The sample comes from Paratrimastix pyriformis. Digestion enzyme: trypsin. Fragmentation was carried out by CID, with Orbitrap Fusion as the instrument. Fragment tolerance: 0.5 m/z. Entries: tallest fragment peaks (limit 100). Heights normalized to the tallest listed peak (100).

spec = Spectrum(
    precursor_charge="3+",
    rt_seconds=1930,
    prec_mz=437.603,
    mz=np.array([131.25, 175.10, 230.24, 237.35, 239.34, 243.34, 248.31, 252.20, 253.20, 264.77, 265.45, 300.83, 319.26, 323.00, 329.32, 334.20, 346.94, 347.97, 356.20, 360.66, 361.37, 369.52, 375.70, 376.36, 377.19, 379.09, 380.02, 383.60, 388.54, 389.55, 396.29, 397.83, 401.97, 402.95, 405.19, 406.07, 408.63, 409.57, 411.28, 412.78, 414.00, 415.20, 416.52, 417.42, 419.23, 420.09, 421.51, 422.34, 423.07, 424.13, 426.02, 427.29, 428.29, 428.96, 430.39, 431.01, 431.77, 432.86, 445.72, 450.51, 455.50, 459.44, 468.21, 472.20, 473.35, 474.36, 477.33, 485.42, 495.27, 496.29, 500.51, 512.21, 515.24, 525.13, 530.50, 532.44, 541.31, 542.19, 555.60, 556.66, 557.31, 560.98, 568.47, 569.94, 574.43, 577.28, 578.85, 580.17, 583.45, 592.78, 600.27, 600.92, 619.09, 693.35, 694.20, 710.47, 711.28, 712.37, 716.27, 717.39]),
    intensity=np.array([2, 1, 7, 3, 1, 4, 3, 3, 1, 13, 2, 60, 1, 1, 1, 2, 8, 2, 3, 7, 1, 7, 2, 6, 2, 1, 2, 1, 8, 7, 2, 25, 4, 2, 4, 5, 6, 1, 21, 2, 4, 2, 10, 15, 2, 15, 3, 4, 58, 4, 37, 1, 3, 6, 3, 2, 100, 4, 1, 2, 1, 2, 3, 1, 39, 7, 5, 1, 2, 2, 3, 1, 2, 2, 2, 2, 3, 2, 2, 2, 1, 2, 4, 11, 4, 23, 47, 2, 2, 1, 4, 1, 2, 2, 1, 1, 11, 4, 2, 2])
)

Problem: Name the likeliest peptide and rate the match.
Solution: (tmt)-VRDHTPK(tmt) (prob. 0.95)

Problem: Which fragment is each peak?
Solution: b3++ 300.83, y1 376.36, y1 iso1 377.19, b5++ 420.09, precursor-H2O+++ 431.77, y2 473.35, y2 iso1 474.36, y3 574.43, b3 600.27, y4 711.28, y4 iso1 712.37